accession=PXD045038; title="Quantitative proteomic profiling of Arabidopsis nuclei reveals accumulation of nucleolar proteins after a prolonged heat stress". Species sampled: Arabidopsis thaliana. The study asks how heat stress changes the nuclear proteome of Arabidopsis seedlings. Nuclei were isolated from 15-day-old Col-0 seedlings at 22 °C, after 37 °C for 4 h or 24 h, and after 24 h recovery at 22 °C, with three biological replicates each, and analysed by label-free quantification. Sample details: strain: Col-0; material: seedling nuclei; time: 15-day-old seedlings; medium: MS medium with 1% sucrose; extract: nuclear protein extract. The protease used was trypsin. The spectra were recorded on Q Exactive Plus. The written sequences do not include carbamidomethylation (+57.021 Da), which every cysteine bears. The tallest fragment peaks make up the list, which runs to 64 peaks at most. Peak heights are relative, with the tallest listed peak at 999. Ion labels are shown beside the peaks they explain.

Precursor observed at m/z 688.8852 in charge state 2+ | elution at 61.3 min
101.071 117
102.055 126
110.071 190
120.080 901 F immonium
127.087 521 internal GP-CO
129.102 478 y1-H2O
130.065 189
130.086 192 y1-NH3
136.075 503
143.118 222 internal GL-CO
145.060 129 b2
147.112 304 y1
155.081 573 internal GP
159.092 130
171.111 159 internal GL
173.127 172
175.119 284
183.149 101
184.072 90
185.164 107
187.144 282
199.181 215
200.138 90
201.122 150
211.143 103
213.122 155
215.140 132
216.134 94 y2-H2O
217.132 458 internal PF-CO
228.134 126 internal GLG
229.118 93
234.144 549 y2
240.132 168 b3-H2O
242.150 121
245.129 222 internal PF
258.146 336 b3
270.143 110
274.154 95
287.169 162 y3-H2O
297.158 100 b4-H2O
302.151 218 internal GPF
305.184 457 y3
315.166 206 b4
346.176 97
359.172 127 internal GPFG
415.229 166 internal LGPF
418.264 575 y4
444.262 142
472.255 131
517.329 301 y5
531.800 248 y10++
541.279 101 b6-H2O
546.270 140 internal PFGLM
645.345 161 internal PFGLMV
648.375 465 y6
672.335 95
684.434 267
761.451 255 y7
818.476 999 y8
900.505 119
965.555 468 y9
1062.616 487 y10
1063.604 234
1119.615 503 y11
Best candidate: SGLGPFGLMVLASK - very high
Modifications: none
Formula: C63H105N15O17S
Monoisotopic mass: 1375.7534 Da
Matched intensity: 71%
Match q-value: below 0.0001
Residues whose order the peaks leave open: S1-G2